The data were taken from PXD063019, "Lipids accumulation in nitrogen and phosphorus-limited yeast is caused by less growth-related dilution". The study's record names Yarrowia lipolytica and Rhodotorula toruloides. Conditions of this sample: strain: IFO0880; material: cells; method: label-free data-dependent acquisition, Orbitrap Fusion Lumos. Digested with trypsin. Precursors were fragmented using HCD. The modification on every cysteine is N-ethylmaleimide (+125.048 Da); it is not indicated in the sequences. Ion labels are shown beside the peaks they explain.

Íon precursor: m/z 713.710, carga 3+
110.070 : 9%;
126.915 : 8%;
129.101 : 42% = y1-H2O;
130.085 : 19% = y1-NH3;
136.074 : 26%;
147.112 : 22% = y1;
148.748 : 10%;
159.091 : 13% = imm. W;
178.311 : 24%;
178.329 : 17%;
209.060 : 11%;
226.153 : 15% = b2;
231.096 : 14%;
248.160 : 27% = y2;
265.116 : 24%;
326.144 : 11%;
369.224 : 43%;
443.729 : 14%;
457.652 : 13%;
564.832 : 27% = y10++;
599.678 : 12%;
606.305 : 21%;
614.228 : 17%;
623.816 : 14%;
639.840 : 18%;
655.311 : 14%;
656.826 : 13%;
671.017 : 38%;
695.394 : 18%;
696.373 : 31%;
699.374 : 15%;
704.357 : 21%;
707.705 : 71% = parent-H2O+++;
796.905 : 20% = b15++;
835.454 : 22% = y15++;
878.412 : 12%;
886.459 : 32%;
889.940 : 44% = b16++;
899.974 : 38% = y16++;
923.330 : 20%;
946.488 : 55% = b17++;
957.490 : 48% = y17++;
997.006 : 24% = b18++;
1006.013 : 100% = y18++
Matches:
* KPDEALNQDVARPSAWLTK: 0.99
Formula: C94H151N27O30
Calculated mass: 2138.1120 Da
Intensity explained: 53%
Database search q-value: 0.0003
Measured neutral mass: 2138.108 Da
Order not shown by the fragments: A5-D9, V10-A15